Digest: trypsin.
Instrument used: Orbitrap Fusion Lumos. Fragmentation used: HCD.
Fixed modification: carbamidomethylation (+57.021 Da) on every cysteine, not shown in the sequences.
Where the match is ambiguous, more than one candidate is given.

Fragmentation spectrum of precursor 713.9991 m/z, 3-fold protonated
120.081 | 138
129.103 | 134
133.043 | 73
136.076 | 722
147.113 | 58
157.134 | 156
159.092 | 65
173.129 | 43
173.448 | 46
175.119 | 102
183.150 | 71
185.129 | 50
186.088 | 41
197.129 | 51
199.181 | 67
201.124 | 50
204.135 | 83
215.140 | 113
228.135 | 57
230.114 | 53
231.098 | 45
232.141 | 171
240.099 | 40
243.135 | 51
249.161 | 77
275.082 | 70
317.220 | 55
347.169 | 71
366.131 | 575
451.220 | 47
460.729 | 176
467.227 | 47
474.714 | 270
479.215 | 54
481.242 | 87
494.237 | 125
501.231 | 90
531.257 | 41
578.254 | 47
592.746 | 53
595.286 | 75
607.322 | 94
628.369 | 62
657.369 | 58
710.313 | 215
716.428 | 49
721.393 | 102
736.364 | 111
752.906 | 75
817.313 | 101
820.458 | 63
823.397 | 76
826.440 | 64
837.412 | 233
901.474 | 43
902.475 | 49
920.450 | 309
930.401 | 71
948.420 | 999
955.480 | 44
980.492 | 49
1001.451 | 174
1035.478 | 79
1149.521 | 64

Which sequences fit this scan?
1) ELANAYSELNDPIDQYER: confident, 99%

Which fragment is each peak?
imm. Y at 136.076 | y1 at 175.119 | a2 at 215.140 | b2 at 243.135 | y7^2 at 460.729 | y3 at 467.227 | b5-H2O at 481.242 | y4-NH3 at 578.254 | y4 at 595.286 | y5 at 710.313 | y6 at 823.397 | y7 at 920.450 | y8 at 1035.478 | y9 at 1149.521

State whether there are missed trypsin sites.
None.

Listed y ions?
y1, y3, y4, y5, y6, y7, y8 and y9.

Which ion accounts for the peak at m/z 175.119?
What appears at m/z 175.119 is y1, namely the last residue (R), charge 1+.